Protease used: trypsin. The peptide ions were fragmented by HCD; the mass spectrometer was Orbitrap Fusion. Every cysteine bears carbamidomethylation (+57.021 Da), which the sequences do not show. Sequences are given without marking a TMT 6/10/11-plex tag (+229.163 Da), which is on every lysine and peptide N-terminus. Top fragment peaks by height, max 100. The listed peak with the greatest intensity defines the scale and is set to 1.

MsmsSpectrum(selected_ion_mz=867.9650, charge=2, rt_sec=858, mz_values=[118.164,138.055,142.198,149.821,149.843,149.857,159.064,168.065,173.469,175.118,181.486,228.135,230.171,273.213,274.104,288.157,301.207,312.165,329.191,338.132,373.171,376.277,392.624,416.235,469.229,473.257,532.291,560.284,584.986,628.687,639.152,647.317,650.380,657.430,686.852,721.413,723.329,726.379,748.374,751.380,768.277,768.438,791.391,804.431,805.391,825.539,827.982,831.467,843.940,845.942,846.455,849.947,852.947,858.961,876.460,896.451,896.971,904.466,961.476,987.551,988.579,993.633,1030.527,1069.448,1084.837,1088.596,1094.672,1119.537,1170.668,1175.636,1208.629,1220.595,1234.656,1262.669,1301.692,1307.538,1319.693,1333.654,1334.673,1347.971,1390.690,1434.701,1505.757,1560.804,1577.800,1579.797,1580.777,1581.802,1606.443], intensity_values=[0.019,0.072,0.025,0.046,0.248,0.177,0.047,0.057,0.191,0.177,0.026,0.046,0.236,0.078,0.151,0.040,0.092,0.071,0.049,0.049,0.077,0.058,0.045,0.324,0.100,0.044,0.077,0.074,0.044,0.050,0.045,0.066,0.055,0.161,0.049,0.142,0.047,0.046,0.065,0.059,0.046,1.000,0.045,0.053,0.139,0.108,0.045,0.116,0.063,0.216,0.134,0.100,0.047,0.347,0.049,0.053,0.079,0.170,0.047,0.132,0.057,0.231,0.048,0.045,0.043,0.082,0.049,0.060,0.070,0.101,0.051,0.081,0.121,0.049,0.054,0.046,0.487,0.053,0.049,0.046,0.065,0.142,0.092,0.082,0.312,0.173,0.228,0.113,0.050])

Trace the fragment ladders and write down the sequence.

The precursor is at m/z 867.9650, its charge is 2+, and its neutral mass is 1733.915 Da.

y series (read from the C-terminus; start 19.018, water plus a proton):
y1 175.118: +156.100 = R
y? 831.467: +656.349 = an unread stretch
y? 987.551: +156.084 = possibly R, or G + V (order not shown)
y? 1088.596: +101.045 = T
y? 1175.636: +87.040 = S
y? 1262.669: +87.033 = S
y? 1319.693: +57.024 = G
y? 1434.701: +115.008 = D
Step from the last y ion to MH+: 300.22 = A with the terminal +229.16

b ladder from the N-terminus, baseline proton = 1.007:
b1 301.207: +300.200 = A with the terminal +229.16
b2 416.235: +115.028 = D
b3 473.257: +57.022 = G
b4 560.284: +87.027 = S
b5 647.317: +87.033 = S
b6 748.374: +101.057 = T
b7 805.391: +57.017 = G
b8 904.466: +99.075 = V
b9 961.476: +57.010 = G
b11 1119.537: +158.061 = possibly A + S, or G + T (order not shown)
b12 1220.595: +101.058 = T
b14 1390.690: +170.095 = possibly A + V, or G + L/I (order not shown)
b16 1560.804: +170.114 = possibly A + V, or G + L/I (order not shown)
What remains between the final b ion and the whole peptide (MH+, less water)? 156.11 = R

Sequence with mass gaps: ADGSSTGVG[gap 158.061]T[gap 170.095][gap 170.114]R.

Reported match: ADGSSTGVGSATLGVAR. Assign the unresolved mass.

158.061 Da is SA, whose residues add up to 158.069.
170.095 Da is LG, whose residues add up to 170.106.
170.114 Da is VA, whose residues add up to 170.106.
Whole peptide: calculated 1733.911 Da, measured 1733.915.

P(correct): 99%
Fragment ions: y1 175.12, int(GVA) 228.14, cleaved tag 230.17, a1 273.21, b1 301.21, b2 416.24, b3 473.26, a4 532.29, b4 560.28, b5 647.32, b6 748.37, b7 805.39, y9 831.47, p-H2O^2+ 858.96, a8 876.46, b8 904.47, b9 961.48, y11 987.55, y12 1088.60, b11 1119.54, y13 1175.64, b12 1220.60, y14 1262.67, y15-H2O 1301.69, y15 1319.69, b13 1333.65, b14 1390.69, y16 1434.70, b16 1560.80